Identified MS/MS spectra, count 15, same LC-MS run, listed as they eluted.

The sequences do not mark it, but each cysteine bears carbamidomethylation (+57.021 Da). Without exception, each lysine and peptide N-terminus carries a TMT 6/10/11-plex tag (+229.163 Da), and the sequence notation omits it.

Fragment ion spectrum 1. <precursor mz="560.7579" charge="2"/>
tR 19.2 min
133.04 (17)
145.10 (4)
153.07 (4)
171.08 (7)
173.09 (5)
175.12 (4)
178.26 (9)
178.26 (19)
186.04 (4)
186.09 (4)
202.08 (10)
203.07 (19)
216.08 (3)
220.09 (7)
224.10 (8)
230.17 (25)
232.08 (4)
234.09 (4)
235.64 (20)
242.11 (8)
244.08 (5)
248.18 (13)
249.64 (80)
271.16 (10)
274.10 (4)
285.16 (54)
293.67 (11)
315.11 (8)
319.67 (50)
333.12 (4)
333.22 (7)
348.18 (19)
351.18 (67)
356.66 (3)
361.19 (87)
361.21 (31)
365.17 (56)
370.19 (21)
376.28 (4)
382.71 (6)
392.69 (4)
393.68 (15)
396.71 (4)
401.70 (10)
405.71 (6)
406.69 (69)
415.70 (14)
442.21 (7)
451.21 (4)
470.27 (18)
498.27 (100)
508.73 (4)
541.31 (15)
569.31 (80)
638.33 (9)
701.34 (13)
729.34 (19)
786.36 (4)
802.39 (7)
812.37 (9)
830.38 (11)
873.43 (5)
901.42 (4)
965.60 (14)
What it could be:
1. MHACTANS, probability 98%
Mods: only the fixed ones | Share of listed intensity explained: 49% | Cleavages seen: 6 of 7 | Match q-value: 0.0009 | Source protein: NEK6-subfamily protein kinase (Nek7, A0A9J7G443) | Taxon: Cricetulus griseus
Fragment matches:
133.04 → immonium C(cam)
145.10 → int. TA-CO
173.09 → int. TA
186.09 → int. AN
202.08 → y2-H2O+
203.07 → y2-NH3+
220.09 → y2+
230.17 → tag ion
232.08 → int. AC
274.10 → y3-NH3+
315.11 → int. ACT-H2O
333.12 → int. ACT
333.22 → a1+
361.21 → b1+
365.17 → b4++
406.69 → b5-H2O++
415.70 → b5++
442.21 → b6-H2O++
451.21 → b6++
470.27 → a2+
498.27 → b2+
541.31 → a3+
569.31 → b3+
701.34 → a4+
729.34 → b4+
802.39 → a5+
812.37 → b5-H2O+
830.38 → b5+
873.43 → a6+
901.42 → b6+

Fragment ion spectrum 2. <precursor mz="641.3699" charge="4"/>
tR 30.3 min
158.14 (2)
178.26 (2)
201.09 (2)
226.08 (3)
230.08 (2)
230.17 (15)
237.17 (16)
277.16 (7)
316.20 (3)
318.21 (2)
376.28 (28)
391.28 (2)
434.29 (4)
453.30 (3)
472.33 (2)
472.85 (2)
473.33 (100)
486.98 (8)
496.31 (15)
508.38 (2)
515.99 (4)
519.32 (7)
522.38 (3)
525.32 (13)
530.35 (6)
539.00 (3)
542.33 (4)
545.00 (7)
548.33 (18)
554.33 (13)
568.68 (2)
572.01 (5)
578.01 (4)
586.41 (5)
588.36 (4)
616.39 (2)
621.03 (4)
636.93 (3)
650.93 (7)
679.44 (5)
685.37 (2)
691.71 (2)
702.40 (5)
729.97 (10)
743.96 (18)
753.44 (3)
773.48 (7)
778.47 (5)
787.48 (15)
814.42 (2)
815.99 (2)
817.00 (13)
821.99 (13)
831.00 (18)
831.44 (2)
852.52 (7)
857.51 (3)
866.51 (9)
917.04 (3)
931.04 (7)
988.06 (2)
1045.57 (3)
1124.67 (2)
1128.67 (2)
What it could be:
1. KKVQEGESSAENDPK, probability 99%
Mods: only the fixed ones | Share of listed intensity explained: 71% | Cleavages seen: 13 of 14 | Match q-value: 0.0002 | Source protein: Caveolae associated 2 (Cavin2, G3IA88) | Taxon: Cricetulus griseus
Fragment matches:
201.09 → int. AE
230.08 → int. ND
230.17 → tag ion
237.17 → y2++
376.28 → y1+
391.28 → b4+++
434.29 → b5+++
453.30 → b6+++
472.85 → b2++
473.33 → y2+
496.31 → b7+++
522.38 → b3++
525.32 → b8+++
554.33 → b9+++
578.01 → b10+++
586.41 → b4++
588.36 → y3+
621.03 → b11+++
650.93 → b5++
679.44 → b6++
685.37 → y4-NH3+
702.40 → y4+
743.96 → b7++
778.47 → b8-H2O++
787.48 → b8++
814.42 → y5-NH3+
821.99 → b9-H2O++
831.00 → b9++
831.44 → y5+
857.51 → b10-H2O++
866.51 → b10++
931.04 → b11++
988.06 → b12++
1045.57 → b13++

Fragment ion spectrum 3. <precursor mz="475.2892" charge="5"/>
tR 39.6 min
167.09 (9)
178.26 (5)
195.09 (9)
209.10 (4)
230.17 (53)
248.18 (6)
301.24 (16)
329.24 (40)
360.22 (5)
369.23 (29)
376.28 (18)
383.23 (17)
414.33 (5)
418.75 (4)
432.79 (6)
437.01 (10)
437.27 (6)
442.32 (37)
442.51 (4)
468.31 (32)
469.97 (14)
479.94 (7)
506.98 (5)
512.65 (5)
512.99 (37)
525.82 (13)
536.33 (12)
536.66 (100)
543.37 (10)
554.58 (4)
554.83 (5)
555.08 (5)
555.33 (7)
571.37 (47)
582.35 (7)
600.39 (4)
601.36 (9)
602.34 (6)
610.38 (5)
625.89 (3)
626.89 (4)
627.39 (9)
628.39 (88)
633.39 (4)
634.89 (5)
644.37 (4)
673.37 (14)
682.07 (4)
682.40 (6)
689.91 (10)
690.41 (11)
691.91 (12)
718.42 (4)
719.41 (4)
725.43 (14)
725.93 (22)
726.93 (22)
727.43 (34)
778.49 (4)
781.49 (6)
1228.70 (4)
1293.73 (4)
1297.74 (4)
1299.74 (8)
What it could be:
1. VLEGHAEKDAMKK, probability 99%
Mods: only the fixed ones | Share of listed intensity explained: 68% | Cleavages seen: 11 of 12 | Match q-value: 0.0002 | Source protein: Lupus La protein homolog (Ssb, G3GU92) | Taxon: Cricetulus griseus
Fragment matches:
167.09 → int. GH-CO
195.09 → int. GH
209.10 → int. HA
230.17 → tag ion
301.24 → a1+
329.24 → b1+
376.28 → y1+
383.23 → b5++
414.33 → a2+
418.75 → b6++
432.79 → y3++
442.32 → b2+
468.31 → y4++
469.97 → y6+++
479.94 → b9+++
512.99 → y7+++
525.82 → y5++
536.66 → y8+++
543.37 → a3+
571.37 → b3+
582.35 → y9+++
600.39 → a4+
601.36 → y10+++
602.34 → int. EKD
610.38 → b4-H2O+
628.39 → b4+
644.37 → y11+++
673.37 → int. AEKD
682.07 → y12+++
682.40 → y12+++ isotope
719.41 → b9++

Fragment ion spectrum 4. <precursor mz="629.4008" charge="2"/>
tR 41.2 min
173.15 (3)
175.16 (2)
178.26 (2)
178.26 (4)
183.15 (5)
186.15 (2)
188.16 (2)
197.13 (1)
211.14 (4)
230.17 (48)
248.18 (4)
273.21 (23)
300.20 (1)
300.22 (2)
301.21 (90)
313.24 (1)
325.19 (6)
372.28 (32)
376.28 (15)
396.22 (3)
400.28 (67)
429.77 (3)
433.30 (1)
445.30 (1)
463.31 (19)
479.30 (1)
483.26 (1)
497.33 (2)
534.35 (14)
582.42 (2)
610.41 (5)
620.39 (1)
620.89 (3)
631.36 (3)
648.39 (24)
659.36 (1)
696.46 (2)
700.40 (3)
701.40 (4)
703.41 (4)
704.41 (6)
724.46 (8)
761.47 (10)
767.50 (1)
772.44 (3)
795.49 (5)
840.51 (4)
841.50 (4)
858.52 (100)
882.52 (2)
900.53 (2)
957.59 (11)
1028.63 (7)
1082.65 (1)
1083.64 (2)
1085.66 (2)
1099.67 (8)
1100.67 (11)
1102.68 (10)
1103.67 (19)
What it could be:
1. AVPLNASK, probability 99%
Mods: only the fixed ones | Share of listed intensity explained: 83% | Cleavages seen: 7 of 7 | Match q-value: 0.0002
Fragment matches:
183.15 → int. PL-CO
197.13 → int. VP
211.14 → int. PL
230.17 → tag ion
273.21 → a1+
301.21 → b1+
325.19 → int. PLN
372.28 → a2+
376.28 → y1+
396.22 → int. PLNA
400.28 → b2+
429.77 → y6++
445.30 → y2-H2O+
463.31 → y2+
479.30 → y7++
483.26 → int. PLNAS
497.33 → b3+
534.35 → y3+
582.42 → a4+
610.41 → b4+
620.39 → prec-H2O++
620.89 → prec-NH3++
631.36 → y4-NH3+
648.39 → y4+
696.46 → a5+
724.46 → b5+
761.47 → y5+
767.50 → a6+
795.49 → b6+
840.51 → y6-H2O+
841.50 → y6-NH3+
858.52 → y6+
882.52 → b7+
957.59 → y7+

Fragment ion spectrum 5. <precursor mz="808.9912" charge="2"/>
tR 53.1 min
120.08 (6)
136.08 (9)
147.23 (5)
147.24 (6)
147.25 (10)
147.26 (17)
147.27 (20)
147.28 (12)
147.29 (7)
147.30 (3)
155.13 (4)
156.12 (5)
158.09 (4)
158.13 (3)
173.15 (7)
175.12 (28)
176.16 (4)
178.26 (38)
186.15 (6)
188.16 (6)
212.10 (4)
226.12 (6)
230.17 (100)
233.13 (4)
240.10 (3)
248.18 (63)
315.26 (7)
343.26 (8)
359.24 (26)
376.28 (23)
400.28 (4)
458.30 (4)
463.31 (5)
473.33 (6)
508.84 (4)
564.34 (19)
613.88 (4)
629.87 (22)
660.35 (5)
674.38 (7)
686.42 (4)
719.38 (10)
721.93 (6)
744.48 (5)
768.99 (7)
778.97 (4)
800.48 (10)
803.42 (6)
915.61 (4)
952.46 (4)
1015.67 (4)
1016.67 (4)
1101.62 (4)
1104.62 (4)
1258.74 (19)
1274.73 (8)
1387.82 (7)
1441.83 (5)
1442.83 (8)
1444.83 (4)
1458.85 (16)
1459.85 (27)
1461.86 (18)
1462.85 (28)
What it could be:
1. INKELSDLAR, probability 99%
Mods: only the fixed ones | Share of listed intensity explained: 33% | Cleavages seen: 5 of 9 | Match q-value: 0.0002
Fragment matches:
158.09 → y1-NH3+
175.12 → y1+
230.17 → tag ion
315.26 → a1+
343.26 → b1+
359.24 → y3+
629.87 → b7++
674.38 → y6+
686.42 → b8++
721.93 → b9++
800.48 → prec-NH3++
1258.74 → b7+
1274.73 → y9+

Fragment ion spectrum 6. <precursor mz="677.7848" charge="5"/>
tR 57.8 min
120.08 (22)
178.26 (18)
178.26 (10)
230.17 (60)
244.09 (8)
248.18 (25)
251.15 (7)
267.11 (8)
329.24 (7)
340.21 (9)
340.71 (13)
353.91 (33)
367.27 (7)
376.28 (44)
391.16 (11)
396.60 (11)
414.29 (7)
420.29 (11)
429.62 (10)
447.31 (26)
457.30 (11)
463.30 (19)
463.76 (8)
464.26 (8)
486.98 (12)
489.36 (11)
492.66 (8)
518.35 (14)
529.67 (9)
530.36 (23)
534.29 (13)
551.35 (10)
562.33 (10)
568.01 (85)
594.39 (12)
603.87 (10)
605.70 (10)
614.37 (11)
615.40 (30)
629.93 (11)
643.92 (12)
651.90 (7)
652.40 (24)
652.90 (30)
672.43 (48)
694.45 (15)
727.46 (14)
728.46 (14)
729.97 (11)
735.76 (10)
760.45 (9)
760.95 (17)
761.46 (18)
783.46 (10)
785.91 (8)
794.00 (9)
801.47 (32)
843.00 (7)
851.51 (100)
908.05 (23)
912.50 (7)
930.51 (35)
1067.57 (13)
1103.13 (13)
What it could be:
1. KKDQVTAQDIFQDIHEEGPAAK, probability 99%
Mods: only the fixed ones | Share of listed intensity explained: 71% | Cleavages seen: 17 of 21 | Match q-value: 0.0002
Fragment matches:
120.08 → immonium F
230.17 → tag ion
244.09 → int. DQ
251.15 → int. IH
267.11 → int. HE
353.91 → b3+++
376.28 → y1+
391.16 → int. FQD
396.60 → b4+++
429.62 → b5+++
447.31 → y2+
463.30 → b6+++
486.98 → b7+++
518.35 → y3+
529.67 → b8+++
530.36 → b3++
534.29 → y8++
568.01 → b9+++
594.39 → b4++
605.70 → b10+++
615.40 → y4+
643.92 → b5++
672.43 → y5+
694.45 → b6++
729.97 → b7++
735.76 → b13+++
783.46 → y6-H2O+
785.91 → y12++
794.00 → b8++
801.47 → y6+
843.00 → b9-NH3++
851.51 → b9++
908.05 → b10++
912.50 → y7-H2O+
930.51 → y7+
1067.57 → y8+
1103.13 → b13++

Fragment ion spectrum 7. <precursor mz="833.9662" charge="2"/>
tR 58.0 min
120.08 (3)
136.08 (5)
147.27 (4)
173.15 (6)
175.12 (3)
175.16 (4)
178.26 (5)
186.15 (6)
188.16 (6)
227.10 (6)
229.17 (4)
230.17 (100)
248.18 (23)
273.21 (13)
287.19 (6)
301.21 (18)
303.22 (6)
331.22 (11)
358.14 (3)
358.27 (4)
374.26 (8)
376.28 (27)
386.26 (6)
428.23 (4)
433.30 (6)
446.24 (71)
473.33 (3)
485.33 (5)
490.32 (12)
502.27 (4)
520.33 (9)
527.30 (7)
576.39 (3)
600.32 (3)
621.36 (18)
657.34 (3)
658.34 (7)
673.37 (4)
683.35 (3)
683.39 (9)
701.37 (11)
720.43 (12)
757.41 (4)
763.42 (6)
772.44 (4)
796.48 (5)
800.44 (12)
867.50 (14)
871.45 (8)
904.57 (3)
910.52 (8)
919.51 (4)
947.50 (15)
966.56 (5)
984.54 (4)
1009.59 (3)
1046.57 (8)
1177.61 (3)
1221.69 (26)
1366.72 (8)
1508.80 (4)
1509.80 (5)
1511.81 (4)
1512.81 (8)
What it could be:
1. TDPGTVFVMNK, probability 99%
Mods: only the fixed ones | Share of listed intensity explained: 61% | Cleavages seen: 9 of 10 | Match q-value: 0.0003
Fragment matches:
120.08 → immonium F
230.17 → tag ion
303.22 → a1+
331.22 → b1+
358.27 → y1-H2O+
376.28 → y1+
428.23 → b2-H2O+
446.24 → b2+
490.32 → y2+
502.27 → int. PGTVF
600.32 → b4+
621.36 → y3+
673.37 → a5+
683.35 → b5-H2O+
701.37 → b5+
720.43 → y4+
772.44 → a6+
800.44 → b6+
867.50 → y5+
919.51 → a7+
947.50 → b7+
966.56 → y6+
1046.57 → b8+
1177.61 → b9+
1221.69 → y9+

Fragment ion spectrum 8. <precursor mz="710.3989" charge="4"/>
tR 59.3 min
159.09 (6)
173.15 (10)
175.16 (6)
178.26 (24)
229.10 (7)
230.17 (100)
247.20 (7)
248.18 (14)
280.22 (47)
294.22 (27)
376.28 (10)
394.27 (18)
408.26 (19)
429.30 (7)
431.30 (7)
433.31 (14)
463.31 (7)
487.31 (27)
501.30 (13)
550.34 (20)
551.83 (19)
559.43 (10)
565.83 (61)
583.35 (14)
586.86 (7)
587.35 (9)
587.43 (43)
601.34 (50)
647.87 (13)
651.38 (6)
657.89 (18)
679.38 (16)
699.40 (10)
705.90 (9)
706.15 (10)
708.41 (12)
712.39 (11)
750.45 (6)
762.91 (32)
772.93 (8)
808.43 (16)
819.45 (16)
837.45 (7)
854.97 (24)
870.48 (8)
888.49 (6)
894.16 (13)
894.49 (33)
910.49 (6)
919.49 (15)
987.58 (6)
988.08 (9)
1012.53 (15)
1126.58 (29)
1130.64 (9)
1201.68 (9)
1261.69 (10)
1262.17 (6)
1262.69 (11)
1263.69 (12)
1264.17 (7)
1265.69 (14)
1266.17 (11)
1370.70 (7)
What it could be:
1. KPMWEALTEEKEESKS, probability 99%
Mods: only the fixed ones | Share of listed intensity explained: 65% | Cleavages seen: 13 of 15 | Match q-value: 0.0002 | Source protein: Small ribosomal subunit protein uS10m (Mrps10, G3HR54) | Taxon: Cricetulus griseus
Fragment matches:
159.09 → immonium W
229.10 → int. PM
230.17 → tag ion
294.22 → b1++
408.26 → b3++
463.31 → y2+
487.31 → int. EK
501.30 → b4++
550.34 → y3+
559.43 → a1+
565.83 → b5++
583.35 → y6++
587.43 → b1+
601.34 → b6++
647.87 → y7++
657.89 → b7++
679.38 → y4+
699.40 → b8-H2O++
705.90 → prec-H2O++++
706.15 → prec-NH3++++
708.41 → b8++
712.39 → y8++
762.91 → y9++
772.93 → b9++
808.43 → y5+
819.45 → y10++
837.45 → b10++
854.97 → y11++
910.49 → y12-H2O++
919.49 → y12++
1012.53 → y13++
1126.58 → y15++
1130.64 → b5+
1201.68 → b6+

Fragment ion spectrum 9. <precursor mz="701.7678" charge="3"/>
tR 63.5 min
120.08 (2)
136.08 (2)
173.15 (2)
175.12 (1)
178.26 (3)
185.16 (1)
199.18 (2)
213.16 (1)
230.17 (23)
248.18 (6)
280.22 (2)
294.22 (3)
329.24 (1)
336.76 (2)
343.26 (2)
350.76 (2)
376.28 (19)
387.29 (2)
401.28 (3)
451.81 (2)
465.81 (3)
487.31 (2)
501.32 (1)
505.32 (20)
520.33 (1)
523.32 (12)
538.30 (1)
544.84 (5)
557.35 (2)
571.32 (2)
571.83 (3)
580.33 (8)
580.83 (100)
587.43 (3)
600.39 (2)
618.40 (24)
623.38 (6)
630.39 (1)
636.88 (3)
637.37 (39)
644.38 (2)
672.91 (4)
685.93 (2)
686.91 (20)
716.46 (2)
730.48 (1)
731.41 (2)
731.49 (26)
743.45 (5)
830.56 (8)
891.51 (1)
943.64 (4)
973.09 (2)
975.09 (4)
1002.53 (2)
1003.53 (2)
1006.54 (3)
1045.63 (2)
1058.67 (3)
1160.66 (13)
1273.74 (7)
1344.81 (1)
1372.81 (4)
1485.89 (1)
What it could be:
1. KLTEDDLVLLEK, probability 99%
Mods: only the fixed ones | Share of listed intensity explained: 81% | Cleavages seen: 11 of 11 | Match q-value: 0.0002 | Source protein: Phospholipase A-2-activating protein (Plaa, G3HH63) | Taxon: Cricetulus griseus
Fragment matches:
185.16 → int. LV-CO
213.16 → int. LV
230.17 → tag ion
294.22 → b1++
350.76 → b2++
376.28 → y1+
401.28 → b3++
465.81 → b4++
487.31 → y2-H2O+
505.32 → y2+
523.32 → b5++
571.83 → b6-H2O++
580.83 → b6++
587.43 → b1+
600.39 → y3-H2O+
618.40 → y3+
637.37 → b7++
686.91 → b8++
731.49 → y4+
743.45 → b9++
830.56 → y5+
943.64 → y6+
1045.63 → b5+
1058.67 → y7+
1160.66 → b6+
1273.74 → b7+
1344.81 → a8+
1372.81 → b8+
1485.89 → b9+

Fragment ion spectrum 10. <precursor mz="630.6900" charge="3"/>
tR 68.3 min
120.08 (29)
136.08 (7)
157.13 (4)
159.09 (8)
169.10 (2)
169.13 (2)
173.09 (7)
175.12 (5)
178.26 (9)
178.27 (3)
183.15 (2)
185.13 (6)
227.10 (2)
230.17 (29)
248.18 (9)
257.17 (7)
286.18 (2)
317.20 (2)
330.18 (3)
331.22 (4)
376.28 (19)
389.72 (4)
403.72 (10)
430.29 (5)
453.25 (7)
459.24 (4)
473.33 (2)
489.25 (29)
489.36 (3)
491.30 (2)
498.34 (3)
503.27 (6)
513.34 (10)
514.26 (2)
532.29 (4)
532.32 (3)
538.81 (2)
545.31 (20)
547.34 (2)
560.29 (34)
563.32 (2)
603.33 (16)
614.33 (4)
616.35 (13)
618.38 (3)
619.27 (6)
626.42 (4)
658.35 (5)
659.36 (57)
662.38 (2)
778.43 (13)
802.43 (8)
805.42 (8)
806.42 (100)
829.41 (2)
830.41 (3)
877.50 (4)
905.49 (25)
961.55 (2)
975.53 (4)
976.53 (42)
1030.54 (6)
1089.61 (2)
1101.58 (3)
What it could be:
1. SGELWLDAYLHK, probability 99%
Mods: only the fixed ones | Share of listed intensity explained: 21% | Cleavages seen: 9 of 11 | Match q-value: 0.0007
Fragment matches:
136.08 → immonium Y
159.09 → immonium W
230.17 → tag ion
257.17 → y2++
317.20 → b1+
376.28 → y1+
503.27 → b3+
513.34 → y2+
616.35 → b4+
626.42 → y3+
778.43 → y11-H2O++
802.43 → b5+
1030.54 → b7+
1101.58 → b8+

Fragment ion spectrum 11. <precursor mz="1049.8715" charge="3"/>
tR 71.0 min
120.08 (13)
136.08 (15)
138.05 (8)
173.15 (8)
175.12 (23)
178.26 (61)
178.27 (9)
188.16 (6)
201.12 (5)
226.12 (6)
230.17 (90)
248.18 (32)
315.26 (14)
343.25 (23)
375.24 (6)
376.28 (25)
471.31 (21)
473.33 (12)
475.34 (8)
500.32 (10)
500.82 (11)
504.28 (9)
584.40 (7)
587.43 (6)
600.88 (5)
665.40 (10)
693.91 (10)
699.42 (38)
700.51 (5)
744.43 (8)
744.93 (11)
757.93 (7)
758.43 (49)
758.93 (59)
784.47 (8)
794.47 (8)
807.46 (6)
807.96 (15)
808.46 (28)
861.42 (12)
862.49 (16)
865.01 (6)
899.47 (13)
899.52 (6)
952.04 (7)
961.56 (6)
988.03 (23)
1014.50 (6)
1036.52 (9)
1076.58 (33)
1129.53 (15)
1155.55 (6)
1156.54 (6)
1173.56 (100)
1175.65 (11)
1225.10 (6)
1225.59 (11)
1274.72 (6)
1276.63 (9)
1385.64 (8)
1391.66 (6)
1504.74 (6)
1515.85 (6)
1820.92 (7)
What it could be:
1. LQLDYVDVVFANRPDPNTPMEETVR, probability 99%
Mods: only the fixed ones | Share of listed intensity explained: 49% | Cleavages seen: 15 of 24 | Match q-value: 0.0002
Fragment matches:
120.08 → immonium F
136.08 → immonium Y
175.12 → y1+
230.17 → tag ion
315.26 → a1+
343.25 → b1+
375.24 → y3+
471.31 → b2+
504.28 → y4+
584.40 → b3+
699.42 → b4+
861.42 → y7+
862.49 → b5+
961.56 → b6+
988.03 → b15++
1036.52 → y18++
1076.58 → b7+
1155.55 → y10-H2O+
1156.54 → y10-NH3+
1173.56 → y10+
1175.65 → b8+
1225.10 → y21++
1225.59 → y21++ isotope
1274.72 → b9+
1385.64 → y12+

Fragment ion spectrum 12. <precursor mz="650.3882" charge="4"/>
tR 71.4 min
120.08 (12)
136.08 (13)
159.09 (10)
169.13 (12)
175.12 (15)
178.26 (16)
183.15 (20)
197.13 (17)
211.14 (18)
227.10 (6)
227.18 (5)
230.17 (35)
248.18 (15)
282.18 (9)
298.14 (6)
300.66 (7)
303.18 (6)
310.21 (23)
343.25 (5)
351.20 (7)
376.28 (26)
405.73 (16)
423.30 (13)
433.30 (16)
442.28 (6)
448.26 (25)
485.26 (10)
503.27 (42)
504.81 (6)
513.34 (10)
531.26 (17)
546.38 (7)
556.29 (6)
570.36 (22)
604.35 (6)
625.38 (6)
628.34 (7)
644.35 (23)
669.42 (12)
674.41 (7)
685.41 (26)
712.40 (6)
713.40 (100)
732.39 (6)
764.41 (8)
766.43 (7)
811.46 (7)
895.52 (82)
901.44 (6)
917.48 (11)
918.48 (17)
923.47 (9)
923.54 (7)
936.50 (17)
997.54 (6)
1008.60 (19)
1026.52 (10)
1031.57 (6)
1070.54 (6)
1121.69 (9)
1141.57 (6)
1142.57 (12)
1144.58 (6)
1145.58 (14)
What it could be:
1. DGTPLPLASSPVLLLPEVGHK, probability 99%
Mods: only the fixed ones | Share of listed intensity explained: 51% | Cleavages seen: 10 of 20 | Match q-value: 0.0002
Fragment matches:
230.17 → tag ion
282.18 → int. PLA
310.21 → int. PVL
376.28 → y1+
423.30 → int. PVLL
448.26 → y6++
485.26 → b3-H2O+
503.27 → b3+
504.81 → y7++
513.34 → y2+
570.36 → y3+
669.42 → y4+
685.41 → a5+
713.40 → b5+
895.52 → y6+
923.54 → b7+
1008.60 → y7+
1121.69 → y8+

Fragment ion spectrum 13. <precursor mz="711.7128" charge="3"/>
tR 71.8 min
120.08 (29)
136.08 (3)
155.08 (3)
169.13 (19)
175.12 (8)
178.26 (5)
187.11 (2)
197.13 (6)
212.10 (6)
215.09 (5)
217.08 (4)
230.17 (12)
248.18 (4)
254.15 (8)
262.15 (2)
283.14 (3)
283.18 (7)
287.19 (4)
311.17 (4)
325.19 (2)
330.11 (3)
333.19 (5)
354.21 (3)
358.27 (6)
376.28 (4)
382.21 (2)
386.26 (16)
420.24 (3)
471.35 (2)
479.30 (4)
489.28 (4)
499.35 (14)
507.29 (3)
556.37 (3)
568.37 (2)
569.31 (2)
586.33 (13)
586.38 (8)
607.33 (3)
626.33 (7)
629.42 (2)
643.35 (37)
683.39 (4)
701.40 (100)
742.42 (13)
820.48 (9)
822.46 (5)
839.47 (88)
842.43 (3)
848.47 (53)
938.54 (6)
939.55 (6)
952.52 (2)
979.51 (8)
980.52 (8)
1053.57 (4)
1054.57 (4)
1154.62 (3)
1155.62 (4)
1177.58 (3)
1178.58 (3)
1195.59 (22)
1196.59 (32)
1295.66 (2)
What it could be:
1. GVLSDFMTDVPVGPGVASR, probability 99%
Mods: only the fixed ones | Share of listed intensity explained: 90% | Cleavages seen: 17 of 18 | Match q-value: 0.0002
Fragment matches:
120.08 → immonium F
155.08 → int. GP
169.13 → int. VP-CO
175.12 → y1+
197.13 → int. VP
212.10 → int. GPG
217.08 → int. TD
230.17 → tag ion
254.15 → int. PVG
262.15 → y2+
287.19 → b1+
311.17 → int. VGPG
325.19 → int. PGVA
333.19 → y3+
358.27 → a2+
386.26 → b2+
420.24 → y9++
471.35 → a3+
489.28 → y5+
499.35 → b3+
507.29 → int. PVGPGV
568.37 → b4-H2O+
569.31 → y6-NH3+
586.33 → y6+
586.38 → b4+
626.33 → y7-NH3+
643.35 → y7+
683.39 → b5-H2O+
701.40 → b5+
742.42 → y8+
820.48 → a6+
839.47 → y9+
848.47 → b6+
938.54 → y10+
939.55 → y10+ isotope
979.51 → b7+
980.52 → b7+ isotope
1053.57 → y11+
1054.57 → y11+ isotope
1154.62 → y12+
1155.62 → y12+ isotope
1177.58 → b9-H2O+
1178.58 → b9-H2O+ isotope
1195.59 → b9+
1196.59 → b9+ isotope

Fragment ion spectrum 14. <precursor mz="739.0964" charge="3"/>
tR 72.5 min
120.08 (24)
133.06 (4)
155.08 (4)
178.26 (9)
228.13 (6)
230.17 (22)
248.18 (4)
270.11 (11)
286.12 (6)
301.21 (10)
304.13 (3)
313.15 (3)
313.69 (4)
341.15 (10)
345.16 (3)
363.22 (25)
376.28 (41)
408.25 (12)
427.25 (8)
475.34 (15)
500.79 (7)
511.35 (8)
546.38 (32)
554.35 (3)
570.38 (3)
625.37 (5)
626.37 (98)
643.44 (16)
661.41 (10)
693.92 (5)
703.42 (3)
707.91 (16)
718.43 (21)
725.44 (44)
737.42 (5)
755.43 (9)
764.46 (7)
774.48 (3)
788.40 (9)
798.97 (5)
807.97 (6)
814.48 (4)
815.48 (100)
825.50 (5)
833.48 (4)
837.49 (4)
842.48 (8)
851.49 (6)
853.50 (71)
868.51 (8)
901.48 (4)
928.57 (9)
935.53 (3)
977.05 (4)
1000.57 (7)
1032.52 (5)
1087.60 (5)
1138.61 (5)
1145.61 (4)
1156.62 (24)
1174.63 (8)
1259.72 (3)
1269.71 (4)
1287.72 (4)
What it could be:
1. APLDVQFSSLLPGDAVK, probability 99%
Mods: only the fixed ones | Share of listed intensity explained: 73% | Cleavages seen: 15 of 16 | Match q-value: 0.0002
Fragment matches:
120.08 → immonium F
155.08 → int. PG
228.13 → int. VQ
230.17 → tag ion
270.11 → int. PGD
301.21 → b1+
341.15 → int. PGDA
376.28 → y1+
408.25 → y6++
475.34 → y2+
511.35 → b3+
546.38 → y3+
626.37 → b4+
661.41 → y4+
718.43 → y5+
725.44 → b5+
737.42 → y12-NH3++
815.48 → y6+
825.50 → a6+
853.50 → b6+
928.57 → y7+
1000.57 → b7+
1087.60 → b8+
1156.62 → b9-H2O+
1174.63 → b9+
1259.72 → a10+
1269.71 → b10-H2O+
1287.72 → b10+

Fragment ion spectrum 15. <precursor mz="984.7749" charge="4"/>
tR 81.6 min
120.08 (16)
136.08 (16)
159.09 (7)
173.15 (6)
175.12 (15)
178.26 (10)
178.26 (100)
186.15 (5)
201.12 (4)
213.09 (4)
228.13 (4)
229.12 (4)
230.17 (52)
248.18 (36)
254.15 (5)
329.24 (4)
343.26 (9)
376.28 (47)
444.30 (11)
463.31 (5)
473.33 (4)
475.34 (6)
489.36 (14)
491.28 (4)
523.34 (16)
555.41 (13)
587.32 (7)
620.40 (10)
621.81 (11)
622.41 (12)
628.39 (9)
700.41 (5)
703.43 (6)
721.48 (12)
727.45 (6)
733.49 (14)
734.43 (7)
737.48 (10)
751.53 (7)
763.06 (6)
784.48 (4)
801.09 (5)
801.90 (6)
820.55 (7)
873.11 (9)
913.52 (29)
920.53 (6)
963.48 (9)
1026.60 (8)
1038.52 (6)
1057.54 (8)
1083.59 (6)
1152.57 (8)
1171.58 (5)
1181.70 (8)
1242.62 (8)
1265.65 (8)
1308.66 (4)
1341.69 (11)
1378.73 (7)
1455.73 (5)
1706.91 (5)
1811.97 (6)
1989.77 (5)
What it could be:
1. AVLDVGEIGTEAAAATGIMMVGSALILNPLEVYFDR, probability 90%
Mods: only the fixed ones | Share of listed intensity explained: 27% | Cleavages seen: 11 of 35 | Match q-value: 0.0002 | Source protein: Serine protease inhibitor A3N (LOC100763955, A0A3L7HN55) | Taxon: Cricetulus griseus
Fragment matches:
120.08 → immonium F
136.08 → immonium Y
175.12 → y1+
230.17 → tag ion
628.39 → b4+
727.45 → b5+
784.48 → b6+
913.52 → b7+
1026.60 → b8+
1038.52 → y8+
1152.57 → y9+
1265.65 → y10+
1378.73 → y11+
1455.73 → y28++
1706.91 → y15+

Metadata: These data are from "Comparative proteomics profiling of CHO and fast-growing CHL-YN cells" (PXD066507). Sample species: Cricetulus griseus. The study compares the proteomes of antibody-producing Chinese hamster lung (CHL-YN) cells, antibody-producing CHO-K1 cells and Chinese hamster lung tissue. The aim is to find which features of the fast-growing CHL-YN host come from the tissue and which are unique to the cell line. Biological triplicates of each group were TMT10plex-labelled, pooled and fractionated into 24 fractions, so each run holds all groups. Experimental condition: tmt channels: CHO-K1-IgG cells, CHL-YN-IgG cells, lung tissue (triplicates); fraction: 12. The sample was digested using trypsin. Instrument = Orbitrap Fusion Lumos; fragmentation = HCD.